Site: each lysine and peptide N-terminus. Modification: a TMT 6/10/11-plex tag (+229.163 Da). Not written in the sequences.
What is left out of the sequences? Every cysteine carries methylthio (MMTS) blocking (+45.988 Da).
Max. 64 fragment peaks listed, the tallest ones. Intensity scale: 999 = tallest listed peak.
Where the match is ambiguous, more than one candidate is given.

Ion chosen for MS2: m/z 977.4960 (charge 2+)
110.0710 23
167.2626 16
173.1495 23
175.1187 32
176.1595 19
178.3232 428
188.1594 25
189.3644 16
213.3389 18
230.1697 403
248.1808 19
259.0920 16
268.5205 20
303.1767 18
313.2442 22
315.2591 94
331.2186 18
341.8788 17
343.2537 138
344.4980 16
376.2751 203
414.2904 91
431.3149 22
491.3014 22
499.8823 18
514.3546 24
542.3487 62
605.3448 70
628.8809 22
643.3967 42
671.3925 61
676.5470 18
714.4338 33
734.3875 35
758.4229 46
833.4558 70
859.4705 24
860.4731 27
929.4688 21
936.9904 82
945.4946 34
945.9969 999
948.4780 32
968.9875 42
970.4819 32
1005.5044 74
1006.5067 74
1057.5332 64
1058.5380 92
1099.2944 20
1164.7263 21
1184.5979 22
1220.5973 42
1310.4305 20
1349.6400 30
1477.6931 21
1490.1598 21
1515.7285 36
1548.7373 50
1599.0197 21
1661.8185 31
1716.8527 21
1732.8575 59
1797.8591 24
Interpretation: LAQESTM(+15.99)DVENDK (confident)
Formula: C75[13C]8H138N18[15N]2O31S
Monoisotopic mass: 1952.9767 Da
Precursor mass error: +0.4 ppm
Share of listed intensity explained: 40%
Bond coverage: 12 of 12
Observed mass: 1952.977 Da
Explained peaks: y1 = 376.28 | y2 = 491.30 | y3 = 605.34 | y4 = 734.39 | y5 = 833.46 | y6 = 948.48 | b1 = 343.25 | b2 = 414.29 | b3 = 542.35 | b4 = 671.39 | b5 = 758.42 | b6 = 859.47 | b7 = 1006.51 | b9 = 1220.60 | b10 = 1349.64 | b8-CH4SO = 1057.53 | a1 = 315.26 | a3 = 514.35 | a4 = 643.40 | precursor-CH4SO++ = 945.49 | precursor-NH3++ = 968.99 | cleaved tag = 230.17

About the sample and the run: Taxon: Mus musculus. Tissue proteins extracted, trypsin digested, TMT 10-plex labeled and pooled; acetyl-lysine immunoaffinity enrichment, then TiO2 phosphopeptide enrichment of flow-through; 2D nanoLC-MS/MS on Dionex UltiMate 3000 with Orbitrap Fusion Lumos, MS2 quantification. Sample conditions: strain: C57BL/6J; material: quadriceps muscle; extract: TiO2 phosphopeptide enrichment (acetyl-lysine flow-through); sex: female; mixed groups: young, aged, aged + Corylin, pooled reference. The digesting enzyme was trypsin. Tandem mass spectra were obtained on Orbitrap Fusion Lumos.